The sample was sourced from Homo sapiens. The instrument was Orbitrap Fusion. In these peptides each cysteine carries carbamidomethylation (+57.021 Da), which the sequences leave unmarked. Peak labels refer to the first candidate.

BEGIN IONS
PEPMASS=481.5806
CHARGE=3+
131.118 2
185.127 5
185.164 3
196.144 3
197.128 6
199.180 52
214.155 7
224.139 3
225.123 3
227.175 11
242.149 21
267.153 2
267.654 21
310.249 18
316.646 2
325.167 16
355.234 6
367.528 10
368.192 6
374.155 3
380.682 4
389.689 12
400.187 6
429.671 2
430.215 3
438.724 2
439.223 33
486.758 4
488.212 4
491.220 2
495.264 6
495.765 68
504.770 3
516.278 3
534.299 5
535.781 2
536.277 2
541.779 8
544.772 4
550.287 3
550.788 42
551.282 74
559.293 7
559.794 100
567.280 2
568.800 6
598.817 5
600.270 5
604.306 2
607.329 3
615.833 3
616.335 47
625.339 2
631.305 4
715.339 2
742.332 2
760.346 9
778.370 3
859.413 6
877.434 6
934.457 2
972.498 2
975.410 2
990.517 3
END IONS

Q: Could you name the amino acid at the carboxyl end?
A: Arginine, i.e. R.

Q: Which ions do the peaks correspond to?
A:
* 185.127 = y(1) +R[Label:13C(6)15N(4)]
* 242.149 = y(2) +G
* 316.646 = y(5)^2 +R[Label:13C(6)15N(4)]GS[Phospho]
* 374.155 = y(6)^2 +D
* 975.410 = y(8) +VE
* 488.212 = y(8)^2
* 227.175 = b(2) +LL
* 355.234 = b(3) +Q
* 224.139 = y(2)-18
* 225.123 = y(2)-17
* 368.192 = y(4)-98
* 534.299 = y(5)-98
* 267.654 = y(5)-98^2
* 325.167 = y(6)-98^2
* 778.370 = y(7)-98
* 389.689 = y(7)-98^2
* 429.671 = y(7)-18^2
* 877.434 = y(8)-98
* 439.223 = y(8)-98^2
* 990.517 = y(9)-98
* 495.765 = y(9)-98^2
* 559.794 = y(10)-98^2
* 600.270 = y(10)-17^2
* 616.335 = y(11)-98^2
* 199.180 = a(2)

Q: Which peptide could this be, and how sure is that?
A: LLQLVEDR[Label:13C(6)15N(4)]GS[Phospho]GR[Label:13C(6)15N(4)]
Estimated confidence: very high

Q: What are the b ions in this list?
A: b2 and b3.

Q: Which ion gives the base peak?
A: m/z: 559.794 | Ion: y(10)-98^2 | Description: the last 10 residues (QLVEDRGSGR), charge 2+ after loss of phosphoric acid

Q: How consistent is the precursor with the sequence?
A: Computed m/z 481.5804, giving +0.4 ppm error.

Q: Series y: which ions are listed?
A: y1, y2, y5, y6 and y8.